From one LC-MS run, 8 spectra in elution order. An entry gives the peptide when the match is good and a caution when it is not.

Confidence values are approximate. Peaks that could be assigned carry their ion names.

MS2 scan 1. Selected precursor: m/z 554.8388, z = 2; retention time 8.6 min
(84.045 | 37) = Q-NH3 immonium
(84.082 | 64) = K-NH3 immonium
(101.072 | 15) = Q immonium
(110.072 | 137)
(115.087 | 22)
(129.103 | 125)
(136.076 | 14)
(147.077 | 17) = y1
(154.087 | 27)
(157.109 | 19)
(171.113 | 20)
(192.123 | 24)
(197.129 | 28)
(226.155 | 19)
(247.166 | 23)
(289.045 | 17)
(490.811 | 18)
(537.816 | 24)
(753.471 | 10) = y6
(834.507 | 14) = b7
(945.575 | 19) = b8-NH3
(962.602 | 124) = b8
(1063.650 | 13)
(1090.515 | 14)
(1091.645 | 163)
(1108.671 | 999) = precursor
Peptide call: RQAPKPRKQ
Probability: 0.70

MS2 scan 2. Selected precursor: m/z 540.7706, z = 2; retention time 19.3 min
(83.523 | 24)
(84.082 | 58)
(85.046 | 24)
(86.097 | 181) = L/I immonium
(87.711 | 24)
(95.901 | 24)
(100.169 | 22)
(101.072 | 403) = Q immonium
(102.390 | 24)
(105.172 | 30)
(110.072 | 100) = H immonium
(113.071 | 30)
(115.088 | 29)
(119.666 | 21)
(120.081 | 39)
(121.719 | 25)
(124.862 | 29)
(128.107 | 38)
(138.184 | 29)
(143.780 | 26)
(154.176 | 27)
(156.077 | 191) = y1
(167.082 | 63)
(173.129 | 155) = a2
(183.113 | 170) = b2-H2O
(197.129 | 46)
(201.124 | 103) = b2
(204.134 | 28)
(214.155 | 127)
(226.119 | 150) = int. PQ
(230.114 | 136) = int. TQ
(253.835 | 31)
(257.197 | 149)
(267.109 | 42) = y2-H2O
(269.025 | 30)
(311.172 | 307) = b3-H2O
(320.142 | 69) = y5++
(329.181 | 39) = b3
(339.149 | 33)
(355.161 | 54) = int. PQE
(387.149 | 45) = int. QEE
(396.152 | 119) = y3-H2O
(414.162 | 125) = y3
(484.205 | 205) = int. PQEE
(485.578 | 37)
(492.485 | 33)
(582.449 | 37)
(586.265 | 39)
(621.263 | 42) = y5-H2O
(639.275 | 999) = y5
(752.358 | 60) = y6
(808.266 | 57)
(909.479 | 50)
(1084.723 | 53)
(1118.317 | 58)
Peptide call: VTQIPQEEH
Probability: 0.95
Matched intensity: 73%
Cleavages seen: 5 of 8
Species: Homo sapiens
Order taken from the database: V1-T2, P5-Q6

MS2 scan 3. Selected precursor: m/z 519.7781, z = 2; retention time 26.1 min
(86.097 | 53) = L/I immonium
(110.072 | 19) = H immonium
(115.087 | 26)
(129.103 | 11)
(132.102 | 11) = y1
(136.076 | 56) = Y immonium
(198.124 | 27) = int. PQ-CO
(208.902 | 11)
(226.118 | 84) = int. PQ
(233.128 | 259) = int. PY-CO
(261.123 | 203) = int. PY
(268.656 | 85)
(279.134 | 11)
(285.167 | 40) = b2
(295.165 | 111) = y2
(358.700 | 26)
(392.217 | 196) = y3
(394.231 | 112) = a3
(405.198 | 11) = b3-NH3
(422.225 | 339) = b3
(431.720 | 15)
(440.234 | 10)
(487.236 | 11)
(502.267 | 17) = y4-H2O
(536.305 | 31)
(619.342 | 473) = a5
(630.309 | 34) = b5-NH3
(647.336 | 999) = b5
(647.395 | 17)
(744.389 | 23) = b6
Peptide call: RQHPQPYI
Probability: 0.90
Matched intensity: 92%
Cleavages seen: 5 of 7
Species: Homo sapiens
Order taken from the database: R1-Q2, P4-Q5

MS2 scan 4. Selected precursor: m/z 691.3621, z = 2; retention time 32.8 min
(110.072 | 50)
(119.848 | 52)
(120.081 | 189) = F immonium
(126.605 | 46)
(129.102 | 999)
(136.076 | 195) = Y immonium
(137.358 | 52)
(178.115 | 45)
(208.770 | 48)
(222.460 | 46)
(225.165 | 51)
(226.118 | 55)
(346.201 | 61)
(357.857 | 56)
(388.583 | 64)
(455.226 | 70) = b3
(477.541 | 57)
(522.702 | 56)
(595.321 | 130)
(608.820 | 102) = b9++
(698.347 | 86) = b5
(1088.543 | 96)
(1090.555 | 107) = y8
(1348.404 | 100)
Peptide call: KYYDKKYQVF
Probability: 0.90
Matched intensity: 27%
Cleavages seen: 4 of 9
Species: Homo sapiens
Order taken from the database: K1-Y2, D4-K5, K6-V9

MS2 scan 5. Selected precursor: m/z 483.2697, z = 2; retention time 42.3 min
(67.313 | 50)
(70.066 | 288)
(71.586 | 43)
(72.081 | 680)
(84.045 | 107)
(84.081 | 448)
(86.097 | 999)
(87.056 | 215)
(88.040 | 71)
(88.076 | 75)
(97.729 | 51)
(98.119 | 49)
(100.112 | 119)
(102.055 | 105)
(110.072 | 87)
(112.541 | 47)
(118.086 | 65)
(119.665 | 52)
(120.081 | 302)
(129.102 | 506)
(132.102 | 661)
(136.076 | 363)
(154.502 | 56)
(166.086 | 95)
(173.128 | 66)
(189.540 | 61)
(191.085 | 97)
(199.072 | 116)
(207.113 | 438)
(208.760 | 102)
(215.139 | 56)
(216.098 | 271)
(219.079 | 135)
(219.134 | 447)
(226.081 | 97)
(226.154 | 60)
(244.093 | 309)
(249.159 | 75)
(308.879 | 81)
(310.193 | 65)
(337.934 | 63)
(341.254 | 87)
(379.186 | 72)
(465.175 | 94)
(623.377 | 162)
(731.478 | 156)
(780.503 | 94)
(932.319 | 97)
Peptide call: no confident match

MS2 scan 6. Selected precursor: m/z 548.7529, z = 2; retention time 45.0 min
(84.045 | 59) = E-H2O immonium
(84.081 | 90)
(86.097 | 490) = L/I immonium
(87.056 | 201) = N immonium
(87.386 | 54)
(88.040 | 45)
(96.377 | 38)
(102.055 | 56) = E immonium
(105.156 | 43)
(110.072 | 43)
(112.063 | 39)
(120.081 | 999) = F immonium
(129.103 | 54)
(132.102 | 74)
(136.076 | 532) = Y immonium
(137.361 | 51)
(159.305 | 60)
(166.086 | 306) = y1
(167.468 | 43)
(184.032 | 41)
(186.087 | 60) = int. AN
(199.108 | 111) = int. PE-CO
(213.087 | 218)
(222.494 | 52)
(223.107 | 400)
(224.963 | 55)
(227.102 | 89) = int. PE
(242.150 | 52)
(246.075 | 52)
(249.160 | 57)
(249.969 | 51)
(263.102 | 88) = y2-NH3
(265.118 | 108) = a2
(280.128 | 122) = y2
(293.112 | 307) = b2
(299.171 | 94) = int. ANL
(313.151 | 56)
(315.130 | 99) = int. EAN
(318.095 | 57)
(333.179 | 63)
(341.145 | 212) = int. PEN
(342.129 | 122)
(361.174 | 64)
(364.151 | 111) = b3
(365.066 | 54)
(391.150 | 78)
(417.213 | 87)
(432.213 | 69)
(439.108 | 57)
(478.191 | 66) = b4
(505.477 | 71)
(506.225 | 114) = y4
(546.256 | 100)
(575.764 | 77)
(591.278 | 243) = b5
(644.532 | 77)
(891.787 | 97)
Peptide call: YEANLPENF
Probability: 0.95
Matched intensity: 62%
Cleavages seen: 6 of 8
Species: Homo sapiens
Order taken from the database: Y1-E2, P6-E7

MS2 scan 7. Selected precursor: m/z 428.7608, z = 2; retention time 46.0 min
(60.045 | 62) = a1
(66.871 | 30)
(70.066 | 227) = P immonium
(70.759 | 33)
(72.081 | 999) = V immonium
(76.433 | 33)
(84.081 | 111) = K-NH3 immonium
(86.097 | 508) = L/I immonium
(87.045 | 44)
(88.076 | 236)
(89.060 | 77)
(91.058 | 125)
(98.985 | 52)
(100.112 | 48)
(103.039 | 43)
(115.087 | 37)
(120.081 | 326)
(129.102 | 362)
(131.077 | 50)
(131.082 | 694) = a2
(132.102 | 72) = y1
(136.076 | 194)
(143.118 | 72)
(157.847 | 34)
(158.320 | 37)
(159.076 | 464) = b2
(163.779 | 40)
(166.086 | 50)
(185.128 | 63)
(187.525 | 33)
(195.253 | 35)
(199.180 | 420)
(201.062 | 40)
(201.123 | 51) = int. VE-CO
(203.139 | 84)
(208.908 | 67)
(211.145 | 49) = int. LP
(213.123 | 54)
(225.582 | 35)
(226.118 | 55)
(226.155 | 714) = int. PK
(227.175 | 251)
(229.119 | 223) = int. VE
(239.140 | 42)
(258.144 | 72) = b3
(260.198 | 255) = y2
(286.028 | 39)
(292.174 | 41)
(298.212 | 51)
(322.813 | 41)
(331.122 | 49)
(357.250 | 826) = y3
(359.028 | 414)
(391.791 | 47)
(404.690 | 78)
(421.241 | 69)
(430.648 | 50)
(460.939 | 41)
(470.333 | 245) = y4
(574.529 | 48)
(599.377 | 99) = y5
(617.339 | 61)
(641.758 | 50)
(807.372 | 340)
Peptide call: SAVELPKI
Probability: 0.90
Matched intensity: 56%
Cleavages seen: 6 of 7
Species: Homo sapiens
Order taken from the database: S1-A2

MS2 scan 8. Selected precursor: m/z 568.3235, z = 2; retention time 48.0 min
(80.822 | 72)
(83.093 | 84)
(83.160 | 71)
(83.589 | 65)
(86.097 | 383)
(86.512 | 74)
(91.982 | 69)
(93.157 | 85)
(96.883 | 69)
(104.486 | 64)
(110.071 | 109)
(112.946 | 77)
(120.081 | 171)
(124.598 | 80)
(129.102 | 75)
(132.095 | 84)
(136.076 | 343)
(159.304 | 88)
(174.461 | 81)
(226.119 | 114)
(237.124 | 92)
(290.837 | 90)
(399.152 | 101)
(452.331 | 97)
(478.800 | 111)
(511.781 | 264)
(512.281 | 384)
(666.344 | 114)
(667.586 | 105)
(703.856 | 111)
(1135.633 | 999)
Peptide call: unassigned

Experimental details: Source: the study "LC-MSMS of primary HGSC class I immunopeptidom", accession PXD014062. The sample analysed here came from Homo sapiens. Survey of the MHC class I immunopeptidome of primary high-grade serous ovarian cancer tumors to find tumor-specific antigens, including those from non-exonic and aberrantly expressed sequences. Each tumor was analysed separately, with some tumors injected twice; there are no treatment or control groups. The sample: material: ovarian tumor tissue; clinical group: high-grade serous ovarian carcinoma; extract: MHC class I immunoprecipitated peptides (W6/32). Protease: none. The measurements were made on Q Exactive HF.